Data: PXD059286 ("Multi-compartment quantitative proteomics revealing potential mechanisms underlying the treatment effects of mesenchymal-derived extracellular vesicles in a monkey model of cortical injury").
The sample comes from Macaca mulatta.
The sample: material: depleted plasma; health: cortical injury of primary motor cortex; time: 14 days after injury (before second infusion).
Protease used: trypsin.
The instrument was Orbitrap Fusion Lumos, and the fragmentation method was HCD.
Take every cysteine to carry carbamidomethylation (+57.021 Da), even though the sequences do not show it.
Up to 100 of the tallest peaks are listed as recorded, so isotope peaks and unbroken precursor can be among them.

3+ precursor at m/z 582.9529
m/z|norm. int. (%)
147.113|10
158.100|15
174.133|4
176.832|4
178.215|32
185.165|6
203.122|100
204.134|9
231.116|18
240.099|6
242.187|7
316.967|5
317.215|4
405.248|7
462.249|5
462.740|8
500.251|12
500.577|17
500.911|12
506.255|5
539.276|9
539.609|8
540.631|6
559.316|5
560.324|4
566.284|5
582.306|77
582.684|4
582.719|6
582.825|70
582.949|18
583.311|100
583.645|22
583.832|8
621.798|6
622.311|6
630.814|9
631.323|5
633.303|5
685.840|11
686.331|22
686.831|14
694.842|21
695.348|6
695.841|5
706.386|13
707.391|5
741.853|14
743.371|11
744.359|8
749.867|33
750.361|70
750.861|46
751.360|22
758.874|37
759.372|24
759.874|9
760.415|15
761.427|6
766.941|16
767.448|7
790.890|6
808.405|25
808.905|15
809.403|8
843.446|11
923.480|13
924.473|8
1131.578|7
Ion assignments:
m/z 147.113: y1
m/z 203.122: a2
m/z 204.134: y2
m/z 231.116: b2
m/z 317.215: y3
m/z 559.316: y5
m/z 566.284: y9^2+
m/z 582.949: precursor^3+
m/z 621.798: y10-H2O^2+
m/z 630.814: y10^2+
m/z 685.840: y11-H2O^2+
m/z 686.331: y11-NH3^2+
m/z 686.831: y11-NH3^2+ 13C
m/z 694.842: y11^2+
m/z 695.348: y11^2+ 13C
m/z 706.386: y6
m/z 707.391: y6 13C
m/z 749.867: y12-H2O^2+
m/z 750.361: y12-NH3^2+
m/z 750.861: y12-NH3^2+ 13C
m/z 751.360: y12-NH3^2+ 13C2
m/z 758.874: y12^2+
m/z 759.372: y12^2+ 13C
m/z 759.874: y12^2+ 13C2
m/z 808.405: y13^2+
m/z 808.905: y13^2+ 13C
m/z 809.403: y13^2+ 13C2
m/z 843.446: y7
m/z 1131.578: y9
Putative peptide: MVQQECKHFQNLGK - confident
PTMs: only the fixed ones | Chemical formula: C74H119N23O22S2 | Intensity explained: 50% | Bonds covered: 11 of 13 | Neutral mass: 1745.837 Da